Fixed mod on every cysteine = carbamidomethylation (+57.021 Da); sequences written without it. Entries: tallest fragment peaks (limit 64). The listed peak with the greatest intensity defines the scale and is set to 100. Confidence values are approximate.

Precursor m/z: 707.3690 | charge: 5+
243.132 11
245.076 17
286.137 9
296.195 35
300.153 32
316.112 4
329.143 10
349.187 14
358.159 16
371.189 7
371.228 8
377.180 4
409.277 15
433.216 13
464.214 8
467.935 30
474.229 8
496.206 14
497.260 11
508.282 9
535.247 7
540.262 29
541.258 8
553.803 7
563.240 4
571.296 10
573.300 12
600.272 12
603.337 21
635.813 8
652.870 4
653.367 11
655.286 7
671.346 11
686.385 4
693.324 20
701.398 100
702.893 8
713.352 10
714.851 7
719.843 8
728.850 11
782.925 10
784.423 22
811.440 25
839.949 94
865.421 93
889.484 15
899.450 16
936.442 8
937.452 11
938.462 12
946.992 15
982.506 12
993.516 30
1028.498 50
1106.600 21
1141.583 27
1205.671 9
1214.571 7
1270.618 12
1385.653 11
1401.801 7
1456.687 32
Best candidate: GTVIHYLDELEDAIADVGGYPVVIKPLDGNHGR
Estimated confidence: secure
Modifications: none
Calculated mass: 3531.7998 Da
Precursor mass error: +2.5 ppm
Share of listed intensity explained: 86%
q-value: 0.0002
Order not fixed by the main ion series: G1-I4, P26-L27, G29-R33
Annotated peaks:
m/z 243.13: internal EL
m/z 245.08: internal DE
m/z 286.14: internal ADV
m/z 296.20: internal PVV
m/z 300.15: internal DAI
m/z 316.11: internal EDA
m/z 329.14: internal DVGG
m/z 358.16: internal LDE
m/z 371.19: internal DAIA
m/z 371.23: b4
m/z 377.18: internal VGGY
m/z 409.28: internal PVVI
m/z 433.22: y8²⁺
m/z 467.94: y13³⁺
m/z 497.26: y9²⁺
m/z 508.28: b5
m/z 540.26: y5
m/z 553.80: y10²⁺
m/z 571.30: b10²⁺
m/z 603.34: y11²⁺
m/z 635.81: b11²⁺
m/z 652.87: y12²⁺
m/z 655.29: y6
m/z 671.35: b6
m/z 693.32: b12²⁺
m/z 701.40: y13²⁺
m/z 719.84: b13-H2O²⁺
m/z 728.85: b13²⁺
m/z 782.93: y14²⁺
m/z 784.42: b7
m/z 811.44: y15²⁺
m/z 839.95: y16²⁺
m/z 865.42: y8
m/z 889.48: y17²⁺
m/z 899.45: b8
m/z 946.99: y18²⁺
m/z 982.51: y19²⁺
m/z 993.52: y9
m/z 1028.50: b9
m/z 1106.60: y10
m/z 1141.58: b10
m/z 1205.67: y11
m/z 1270.62: b11
m/z 1385.65: b12
m/z 1401.80: y13
m/z 1456.69: b13

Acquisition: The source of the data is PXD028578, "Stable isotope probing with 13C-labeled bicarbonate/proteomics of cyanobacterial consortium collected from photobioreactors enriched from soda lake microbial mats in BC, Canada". Origin (species): Phormidium sp. OSCR. Conditions of this sample: material: cell pellet; treatment: 13C-bicarbonate (2% 13C); setting: stirred photobioreactor, 16:8 h light:dark. Digestion was done with trypsin. The instrument in this experiment was Q Exactive; ions were fragmented by HCD.